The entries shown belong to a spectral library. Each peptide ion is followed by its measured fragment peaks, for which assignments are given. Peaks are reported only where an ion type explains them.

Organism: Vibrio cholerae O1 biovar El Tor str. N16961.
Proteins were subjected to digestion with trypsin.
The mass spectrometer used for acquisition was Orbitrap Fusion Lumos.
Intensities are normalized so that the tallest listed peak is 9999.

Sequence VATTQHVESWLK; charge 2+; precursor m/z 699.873
110.072, 3476 <immonium H>
129.103, 4655 <y1-H2O>
130.087, 4631 <y1-NH3>
143.118, 4062 <a2>
147.113, 8774 <y1>
159.092, 3942 <immonium W>
171.113, 5761 <b2>
230.113, 1726 <TQ internal>
260.197, 4892 <y2>
272.160, 1882 <b3>
355.199, 1938 <b4-H2O>
446.277, 1310 <y3>
449.744, 1714 <y7²⁺>
504.769, 1363 <y8-H2O²⁺>
505.265, 1788 <y8-NH3²⁺>
533.310, 3755 <y4>
564.300, 2035 <y9²⁺>
605.817, 1468 <y10-H2O²⁺>
614.821, 5288 <y10²⁺>
638.326, 2817 <b6>
641.334, 1622 <y11-H2O²⁺>
650.339, 3159 <y11²⁺>
662.352, 4716 <y5>
690.870, 2199 <p-H2O²⁺>
691.365, 2763 <p-NH3²⁺>
737.395, 2417 <b7>
761.420, 5468 <y6>
866.435, 2849 <b8>
898.480, 9999 <y7>
935.461, 2693 <b9-H2O>
953.468, 3869 <b9>
1009.518, 2412 <y8-NH3>
1026.540, 2707 <y8>
1121.537, 2676 <b10-H2O>
1127.582, 3681 <y9>
1139.554, 1705 <b10>
1228.639, 3542 <y10>
ID confidence: high